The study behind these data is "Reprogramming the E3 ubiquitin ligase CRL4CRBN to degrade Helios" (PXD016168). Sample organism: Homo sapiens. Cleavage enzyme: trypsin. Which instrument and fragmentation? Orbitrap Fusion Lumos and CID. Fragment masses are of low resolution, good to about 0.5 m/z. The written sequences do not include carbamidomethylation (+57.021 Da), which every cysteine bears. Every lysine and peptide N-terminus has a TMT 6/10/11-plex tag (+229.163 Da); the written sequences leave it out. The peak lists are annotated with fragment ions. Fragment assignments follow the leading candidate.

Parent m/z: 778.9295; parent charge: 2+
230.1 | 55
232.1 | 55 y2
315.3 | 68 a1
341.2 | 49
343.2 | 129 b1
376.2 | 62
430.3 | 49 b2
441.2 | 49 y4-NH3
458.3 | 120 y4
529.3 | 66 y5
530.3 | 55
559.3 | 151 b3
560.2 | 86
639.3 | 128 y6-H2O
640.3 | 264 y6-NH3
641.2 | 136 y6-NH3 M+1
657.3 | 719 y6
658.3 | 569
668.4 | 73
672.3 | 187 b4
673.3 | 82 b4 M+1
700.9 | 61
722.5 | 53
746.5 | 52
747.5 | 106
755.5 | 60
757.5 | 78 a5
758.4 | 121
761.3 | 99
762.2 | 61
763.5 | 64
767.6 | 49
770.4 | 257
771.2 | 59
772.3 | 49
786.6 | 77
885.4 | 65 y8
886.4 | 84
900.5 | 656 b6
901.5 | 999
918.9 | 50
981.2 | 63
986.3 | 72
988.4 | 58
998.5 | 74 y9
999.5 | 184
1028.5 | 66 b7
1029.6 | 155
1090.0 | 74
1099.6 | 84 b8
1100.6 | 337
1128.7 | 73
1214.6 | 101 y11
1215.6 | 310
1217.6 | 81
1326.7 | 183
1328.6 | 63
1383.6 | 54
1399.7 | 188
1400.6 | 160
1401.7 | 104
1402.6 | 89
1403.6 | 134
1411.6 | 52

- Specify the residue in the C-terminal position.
  That is arginine (R).

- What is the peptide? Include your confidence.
  LSELLDQAPEGR (99%)

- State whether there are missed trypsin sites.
  Zero.

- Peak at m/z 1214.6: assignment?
  The peak at m/z 1214.6 belongs to y11, i.e. the last 11 residues (SELLDQAPEGR), charge 1+.

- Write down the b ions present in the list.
  b1, b2, b3, b4, b6, b7 and b8.

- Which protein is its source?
  Mucosa-associated lymphoid tissue lymphoma translocation protein 1 (MALT1, Q9UDY8), residues 41 to 52.